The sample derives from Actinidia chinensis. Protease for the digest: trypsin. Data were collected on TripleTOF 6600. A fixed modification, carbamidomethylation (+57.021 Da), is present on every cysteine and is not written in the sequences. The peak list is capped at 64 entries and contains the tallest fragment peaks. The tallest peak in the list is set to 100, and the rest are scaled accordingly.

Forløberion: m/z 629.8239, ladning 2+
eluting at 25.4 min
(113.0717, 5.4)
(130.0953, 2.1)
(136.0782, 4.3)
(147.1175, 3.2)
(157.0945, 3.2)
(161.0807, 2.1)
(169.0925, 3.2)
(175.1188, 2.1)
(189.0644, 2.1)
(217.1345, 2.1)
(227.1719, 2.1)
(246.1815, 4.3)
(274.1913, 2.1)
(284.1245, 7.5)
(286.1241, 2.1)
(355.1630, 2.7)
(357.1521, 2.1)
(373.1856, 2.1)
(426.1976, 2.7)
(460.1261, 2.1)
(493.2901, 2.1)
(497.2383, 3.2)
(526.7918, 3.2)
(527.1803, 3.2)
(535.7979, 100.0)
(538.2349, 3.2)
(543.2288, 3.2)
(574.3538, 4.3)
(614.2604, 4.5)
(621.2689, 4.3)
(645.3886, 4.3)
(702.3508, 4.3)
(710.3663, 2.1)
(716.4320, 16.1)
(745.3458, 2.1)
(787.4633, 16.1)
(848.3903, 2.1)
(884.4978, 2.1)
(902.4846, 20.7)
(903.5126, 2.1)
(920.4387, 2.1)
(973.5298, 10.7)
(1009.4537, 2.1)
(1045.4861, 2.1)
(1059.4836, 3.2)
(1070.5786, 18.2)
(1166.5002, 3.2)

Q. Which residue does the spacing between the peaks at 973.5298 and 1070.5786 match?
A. They sit 97.0488 apart, and that matches proline (P) (residue mass 97.0528).

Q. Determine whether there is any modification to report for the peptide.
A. None.

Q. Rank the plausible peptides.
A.
1. GMPADAAASQIVK: very strong

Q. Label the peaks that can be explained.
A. 246.1815 -> y2+; 284.1245 -> internal-PAD; 286.1241 -> b3+; 355.1630 -> internal-PADA; 357.1521 -> b4+; 426.1976 -> internal-PADAA; 497.2383 -> internal-PADAAA; 526.7918 -> y11-H2O++; 535.7979 -> y11++; 543.2288 -> b6+; 574.3538 -> y5+; 614.2604 -> b7+; 645.3886 -> y6+; 716.4320 -> y7+; 787.4633 -> y8+; 884.4978 -> y9-H2O+; 902.4846 -> y9+; 973.5298 -> y10+; 1070.5786 -> y11+